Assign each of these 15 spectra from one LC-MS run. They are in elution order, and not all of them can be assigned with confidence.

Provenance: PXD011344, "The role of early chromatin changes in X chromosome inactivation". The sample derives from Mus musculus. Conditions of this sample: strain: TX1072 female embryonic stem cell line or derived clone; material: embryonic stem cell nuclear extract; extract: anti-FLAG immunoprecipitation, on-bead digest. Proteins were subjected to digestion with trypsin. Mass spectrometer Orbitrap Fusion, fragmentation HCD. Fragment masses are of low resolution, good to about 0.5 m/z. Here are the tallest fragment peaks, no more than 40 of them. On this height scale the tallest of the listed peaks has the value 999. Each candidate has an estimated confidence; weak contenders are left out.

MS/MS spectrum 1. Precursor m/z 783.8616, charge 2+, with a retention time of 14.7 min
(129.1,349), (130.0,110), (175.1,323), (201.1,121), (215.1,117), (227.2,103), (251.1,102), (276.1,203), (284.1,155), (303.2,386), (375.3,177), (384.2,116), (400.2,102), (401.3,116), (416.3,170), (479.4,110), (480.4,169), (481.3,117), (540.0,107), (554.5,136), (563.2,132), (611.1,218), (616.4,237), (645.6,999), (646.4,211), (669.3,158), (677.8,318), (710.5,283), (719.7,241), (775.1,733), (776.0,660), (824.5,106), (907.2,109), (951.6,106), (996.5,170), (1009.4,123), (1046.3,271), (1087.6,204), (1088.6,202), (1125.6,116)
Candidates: none found

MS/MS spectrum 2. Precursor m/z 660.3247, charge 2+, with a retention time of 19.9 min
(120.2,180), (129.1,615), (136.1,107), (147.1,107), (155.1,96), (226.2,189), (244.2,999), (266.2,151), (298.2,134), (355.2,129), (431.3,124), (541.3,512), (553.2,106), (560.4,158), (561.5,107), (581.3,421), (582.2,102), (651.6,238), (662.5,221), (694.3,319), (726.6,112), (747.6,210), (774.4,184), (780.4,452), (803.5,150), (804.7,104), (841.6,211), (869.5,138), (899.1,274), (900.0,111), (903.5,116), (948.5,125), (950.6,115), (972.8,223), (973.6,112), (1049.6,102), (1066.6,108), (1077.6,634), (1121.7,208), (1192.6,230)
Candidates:
1. QDDEGSTSKKPK	35%
2. anything else	65%
Explained peaks:
m/z 129.1: y1-H2O
m/z 147.1: y1
m/z 226.2: b2-H2O or y2-H2O
m/z 244.2: b2 or y2
m/z 355.2: y3-NH3
m/z 651.6: precursor-H2O²⁺
m/z 803.5: b8-NH3
m/z 948.5: b9

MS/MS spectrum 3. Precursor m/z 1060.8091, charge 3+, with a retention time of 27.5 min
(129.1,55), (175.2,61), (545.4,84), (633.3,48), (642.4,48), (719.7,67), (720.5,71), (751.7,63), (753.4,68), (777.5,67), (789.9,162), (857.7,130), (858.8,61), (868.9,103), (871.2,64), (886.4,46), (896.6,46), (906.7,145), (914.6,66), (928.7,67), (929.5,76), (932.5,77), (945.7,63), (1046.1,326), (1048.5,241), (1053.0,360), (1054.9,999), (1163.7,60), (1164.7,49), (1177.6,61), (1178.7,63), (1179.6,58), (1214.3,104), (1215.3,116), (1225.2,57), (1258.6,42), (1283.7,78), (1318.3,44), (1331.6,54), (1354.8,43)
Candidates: no reliable match

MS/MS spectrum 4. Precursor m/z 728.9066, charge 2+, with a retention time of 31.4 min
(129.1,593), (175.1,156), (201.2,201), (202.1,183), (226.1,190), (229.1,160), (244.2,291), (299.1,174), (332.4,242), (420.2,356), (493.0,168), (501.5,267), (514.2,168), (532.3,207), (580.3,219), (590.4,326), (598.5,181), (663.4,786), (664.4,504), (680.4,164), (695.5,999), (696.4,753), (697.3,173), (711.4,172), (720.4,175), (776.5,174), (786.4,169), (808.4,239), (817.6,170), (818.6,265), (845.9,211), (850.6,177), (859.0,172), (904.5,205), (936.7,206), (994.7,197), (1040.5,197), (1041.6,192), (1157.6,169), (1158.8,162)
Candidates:
1. VESFSVIPPPKEK	99%
Mods: none | Residues whose order the peaks leave open: V1-E2, S3-F4, S5-V6, P10-K13
Explained peaks:
m/z 129.1: y1-H2O
m/z 201.2: a2
m/z 229.1: b2
m/z 501.5: y4
m/z 532.3: b5-H2O
m/z 598.5: y5
m/z 695.5: y6
m/z 808.4: y7
m/z 994.7: y9

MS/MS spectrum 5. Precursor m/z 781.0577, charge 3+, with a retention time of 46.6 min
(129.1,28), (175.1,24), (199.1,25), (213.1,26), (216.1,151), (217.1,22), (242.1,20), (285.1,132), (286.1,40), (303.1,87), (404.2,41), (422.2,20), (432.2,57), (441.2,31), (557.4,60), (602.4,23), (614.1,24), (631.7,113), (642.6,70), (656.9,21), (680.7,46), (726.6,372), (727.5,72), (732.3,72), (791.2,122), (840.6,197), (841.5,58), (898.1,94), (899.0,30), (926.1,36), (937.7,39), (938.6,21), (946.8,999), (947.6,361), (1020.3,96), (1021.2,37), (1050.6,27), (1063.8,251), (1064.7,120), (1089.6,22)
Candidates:
1. SQSFPDVEPQLPQAPTRGGSSR	90%
Mods: none | Source protein: Tensin-1 (Tns1, E9Q0S6) | Residues whose order the peaks leave open: S1-Q2, P9-Q10, P12-S21
Explained peaks:
m/z 175.1: y1
m/z 199.1: b2-NH3
m/z 216.1: b2
m/z 285.1: b3-H2O
m/z 303.1: b3
m/z 422.2: a4
m/z 432.2: b4-H2O
m/z 557.4: y11²⁺
m/z 614.1: y12²⁺
m/z 631.7: y18³⁺
m/z 726.6: y14²⁺
m/z 791.2: y15²⁺
m/z 840.6: y16²⁺
m/z 898.1: y17²⁺
m/z 946.8: y18²⁺
m/z 1020.3: y19²⁺
m/z 1063.8: y20²⁺

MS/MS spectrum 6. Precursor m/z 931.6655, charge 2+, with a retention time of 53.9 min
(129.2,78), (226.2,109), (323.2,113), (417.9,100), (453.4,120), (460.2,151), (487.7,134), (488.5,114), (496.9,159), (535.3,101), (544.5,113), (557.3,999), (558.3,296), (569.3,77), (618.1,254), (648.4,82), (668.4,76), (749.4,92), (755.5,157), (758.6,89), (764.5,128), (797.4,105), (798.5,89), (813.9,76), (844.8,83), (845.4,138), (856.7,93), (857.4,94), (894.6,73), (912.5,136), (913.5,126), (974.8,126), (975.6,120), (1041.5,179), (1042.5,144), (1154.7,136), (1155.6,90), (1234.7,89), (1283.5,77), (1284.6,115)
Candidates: unassigned

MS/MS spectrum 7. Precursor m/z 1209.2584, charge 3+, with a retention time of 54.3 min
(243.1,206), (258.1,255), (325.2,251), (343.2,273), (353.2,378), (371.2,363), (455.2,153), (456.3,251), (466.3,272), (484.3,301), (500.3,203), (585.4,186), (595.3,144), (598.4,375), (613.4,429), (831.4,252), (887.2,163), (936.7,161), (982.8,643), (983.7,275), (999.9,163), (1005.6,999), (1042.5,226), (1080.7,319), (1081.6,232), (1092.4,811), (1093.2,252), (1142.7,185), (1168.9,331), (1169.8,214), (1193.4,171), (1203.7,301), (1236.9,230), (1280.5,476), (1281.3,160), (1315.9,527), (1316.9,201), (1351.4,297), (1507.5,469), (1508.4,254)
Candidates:
1. EAGLLEPNTAASSSDPVDVSKEEGSDEVLTPTKPR	90%
Mods: none | Source protein: NHS-like protein 1 (Nhsl1, Q8CAF4) | Residues whose order the peaks leave open: E1-A2, P7-T9, S14-D15, P16-D18, S20-T30, P31-R35
Explained peaks:
m/z 258.1: b3
m/z 343.2: a4
m/z 353.2: b4-H2O
m/z 371.2: b4
m/z 456.3: a5 or y8²⁺
m/z 466.3: b5-H2O
m/z 484.3: b5
m/z 585.4: a6
m/z 595.3: b6-H2O
m/z 598.4: y5
m/z 613.4: b6
m/z 887.2: y16²⁺
m/z 936.7: y17²⁺
m/z 1005.6: y29³⁺
m/z 1092.4: y20²⁺
m/z 1142.7: y33³⁺
m/z 1193.4: y22²⁺
m/z 1236.9: y23²⁺
m/z 1280.5: y24²⁺
m/z 1315.9: y25²⁺
m/z 1351.4: y26²⁺
m/z 1507.5: y29²⁺

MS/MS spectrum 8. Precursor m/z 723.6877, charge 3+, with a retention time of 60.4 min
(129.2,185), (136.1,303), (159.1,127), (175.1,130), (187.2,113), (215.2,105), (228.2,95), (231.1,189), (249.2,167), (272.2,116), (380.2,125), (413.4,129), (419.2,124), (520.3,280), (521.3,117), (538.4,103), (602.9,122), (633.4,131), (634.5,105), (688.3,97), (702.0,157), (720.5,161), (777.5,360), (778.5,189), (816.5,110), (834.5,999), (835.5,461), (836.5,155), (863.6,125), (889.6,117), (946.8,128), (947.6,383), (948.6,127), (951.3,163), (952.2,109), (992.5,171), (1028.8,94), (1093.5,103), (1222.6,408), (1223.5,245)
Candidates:
1. LYDDRAEETELGGSLTFPR	99%
Mods: none | Source protein: Kinesin-like protein KIF24 (Kif24, Q6NWW5) | Residues whose order the peaks leave open: Y2-D3, D4-E7
Explained peaks:
m/z 136.1: immonium Y
m/z 175.1: y1
m/z 249.2: a2
m/z 272.2: y2
m/z 419.2: y3
m/z 520.3: y4
m/z 521.3: y4+i
m/z 538.4: b9-H2O²⁺
m/z 602.9: b10-H2O²⁺
m/z 633.4: y5
m/z 720.5: y6
m/z 777.5: y7
m/z 778.5: y7+i
m/z 816.5: b15-H2O²⁺ or y8-H2O
m/z 834.5: y8
m/z 835.5: y8+i
m/z 863.6: b7
m/z 889.6: y16²⁺
m/z 947.6: y9
m/z 948.6: y9+i
m/z 992.5: b8
m/z 1028.8: y18²⁺
m/z 1093.5: b9
m/z 1222.6: b10
m/z 1223.5: b10+i

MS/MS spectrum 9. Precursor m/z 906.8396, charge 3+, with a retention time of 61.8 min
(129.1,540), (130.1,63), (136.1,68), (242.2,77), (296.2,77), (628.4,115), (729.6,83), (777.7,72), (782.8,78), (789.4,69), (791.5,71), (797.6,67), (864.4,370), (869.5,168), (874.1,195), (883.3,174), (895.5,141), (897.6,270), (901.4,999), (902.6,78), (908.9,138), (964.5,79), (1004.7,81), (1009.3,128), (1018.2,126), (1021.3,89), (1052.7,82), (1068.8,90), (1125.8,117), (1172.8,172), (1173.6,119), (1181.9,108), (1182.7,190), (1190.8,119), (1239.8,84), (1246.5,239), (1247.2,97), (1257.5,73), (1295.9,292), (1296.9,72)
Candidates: no peptide assigned

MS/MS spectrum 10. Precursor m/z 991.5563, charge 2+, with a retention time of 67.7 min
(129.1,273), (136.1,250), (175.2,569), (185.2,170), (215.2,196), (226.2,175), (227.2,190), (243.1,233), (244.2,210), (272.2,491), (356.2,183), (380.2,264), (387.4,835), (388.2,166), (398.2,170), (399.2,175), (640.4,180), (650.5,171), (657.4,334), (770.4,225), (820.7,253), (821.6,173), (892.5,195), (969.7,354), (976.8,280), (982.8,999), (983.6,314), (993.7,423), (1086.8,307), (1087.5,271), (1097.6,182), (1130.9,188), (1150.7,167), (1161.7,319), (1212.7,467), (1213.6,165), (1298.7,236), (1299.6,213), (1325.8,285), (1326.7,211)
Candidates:
1. SRLGNELPLAVASTADLVR	90%
Mods: none | Source protein: Ribosomal biogenesis protein LAS1L (Las1l, A2BE28) | Residues whose order the peaks leave open: S1-R2, L3-E6, P8-V11, A12-D16, L17-V18
Explained peaks:
m/z 175.2: y1
m/z 226.2: b2-H2O
m/z 227.2: b2-NH3
m/z 244.2: b2
m/z 387.4: y3
m/z 388.2: y3+i
m/z 640.4: b6-NH3
m/z 657.4: b6
m/z 770.4: b7
m/z 982.8: precursor-H2O²⁺
m/z 1097.6: y11-H2O
m/z 1150.7: b11
m/z 1212.7: y12
m/z 1213.6: y12+i
m/z 1325.8: y13
m/z 1326.7: y13+i

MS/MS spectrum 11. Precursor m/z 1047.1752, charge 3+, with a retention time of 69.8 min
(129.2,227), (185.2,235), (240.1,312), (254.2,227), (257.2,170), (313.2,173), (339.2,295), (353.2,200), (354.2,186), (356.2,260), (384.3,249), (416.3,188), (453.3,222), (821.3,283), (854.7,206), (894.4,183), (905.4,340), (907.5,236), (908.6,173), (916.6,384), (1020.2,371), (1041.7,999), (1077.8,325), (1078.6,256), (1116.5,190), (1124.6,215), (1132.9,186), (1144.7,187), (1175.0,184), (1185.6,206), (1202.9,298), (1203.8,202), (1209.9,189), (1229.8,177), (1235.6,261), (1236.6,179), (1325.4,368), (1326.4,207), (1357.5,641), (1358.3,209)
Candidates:
1. QQVAPM[+15.9949]DDETGKELVLALYDYQEKSPR	60%
2. anything else	40%
Explained peaks:
m/z 129.2: b2²⁺
m/z 240.1: b2-NH3
m/z 254.2: y2-H2O
m/z 257.2: b2
m/z 339.2: b3-NH3
m/z 356.2: b3
m/z 905.4: y23³⁺
m/z 907.5: y7
m/z 908.6: y7+i
m/z 1185.6: y9
m/z 1357.5: y23²⁺

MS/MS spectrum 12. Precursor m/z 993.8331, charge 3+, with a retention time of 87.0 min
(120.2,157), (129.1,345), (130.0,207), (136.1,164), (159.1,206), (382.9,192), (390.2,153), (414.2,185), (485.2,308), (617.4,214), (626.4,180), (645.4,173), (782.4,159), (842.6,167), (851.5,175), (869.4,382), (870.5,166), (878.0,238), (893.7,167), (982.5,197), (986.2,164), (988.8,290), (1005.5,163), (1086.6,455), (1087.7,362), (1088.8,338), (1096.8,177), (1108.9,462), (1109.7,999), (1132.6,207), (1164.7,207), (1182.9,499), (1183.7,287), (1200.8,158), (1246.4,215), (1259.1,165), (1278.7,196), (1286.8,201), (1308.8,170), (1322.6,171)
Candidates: unidentified

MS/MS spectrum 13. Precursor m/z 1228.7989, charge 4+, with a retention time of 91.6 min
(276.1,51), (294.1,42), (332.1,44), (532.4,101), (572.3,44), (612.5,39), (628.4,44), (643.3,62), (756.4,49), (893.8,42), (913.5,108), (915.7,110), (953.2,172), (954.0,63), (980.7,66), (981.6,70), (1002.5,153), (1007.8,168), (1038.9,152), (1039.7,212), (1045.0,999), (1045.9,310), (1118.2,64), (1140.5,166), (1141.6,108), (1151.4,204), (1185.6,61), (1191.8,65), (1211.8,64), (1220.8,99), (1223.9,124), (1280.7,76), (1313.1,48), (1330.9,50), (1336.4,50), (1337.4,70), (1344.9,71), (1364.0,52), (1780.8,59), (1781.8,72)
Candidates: no peptide assigned

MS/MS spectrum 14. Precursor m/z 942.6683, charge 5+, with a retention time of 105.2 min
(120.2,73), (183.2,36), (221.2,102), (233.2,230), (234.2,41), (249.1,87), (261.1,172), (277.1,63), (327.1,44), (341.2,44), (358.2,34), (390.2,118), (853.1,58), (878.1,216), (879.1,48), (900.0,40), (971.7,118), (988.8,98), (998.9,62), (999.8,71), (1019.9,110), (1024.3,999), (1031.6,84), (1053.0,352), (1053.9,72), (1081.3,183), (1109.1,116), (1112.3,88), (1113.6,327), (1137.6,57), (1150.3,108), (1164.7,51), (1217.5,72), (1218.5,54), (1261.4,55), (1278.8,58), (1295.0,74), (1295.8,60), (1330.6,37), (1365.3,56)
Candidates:
1. LFELDPLTGEWHYKFSDTRPWDPLNDMIQFEKDGVIQTK	60%
2. anything else	40%
Explained peaks:
m/z 120.2: immonium F
m/z 233.2: a2
m/z 261.1: b2
m/z 390.2: b3
m/z 878.1: y22³⁺
m/z 988.8: y17²⁺ or y25-NH3³⁺
m/z 1164.7: y10
m/z 1217.5: b20²⁺

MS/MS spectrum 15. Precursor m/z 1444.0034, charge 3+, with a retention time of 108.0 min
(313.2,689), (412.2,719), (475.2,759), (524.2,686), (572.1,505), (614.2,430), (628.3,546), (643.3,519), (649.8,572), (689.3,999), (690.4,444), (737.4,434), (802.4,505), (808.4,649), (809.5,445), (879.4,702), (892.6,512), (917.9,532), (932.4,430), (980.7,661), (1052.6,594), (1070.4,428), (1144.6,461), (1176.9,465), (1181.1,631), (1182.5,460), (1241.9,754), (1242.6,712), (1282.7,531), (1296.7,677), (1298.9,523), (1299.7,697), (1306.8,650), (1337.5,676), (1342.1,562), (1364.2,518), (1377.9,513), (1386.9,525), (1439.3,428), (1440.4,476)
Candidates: none found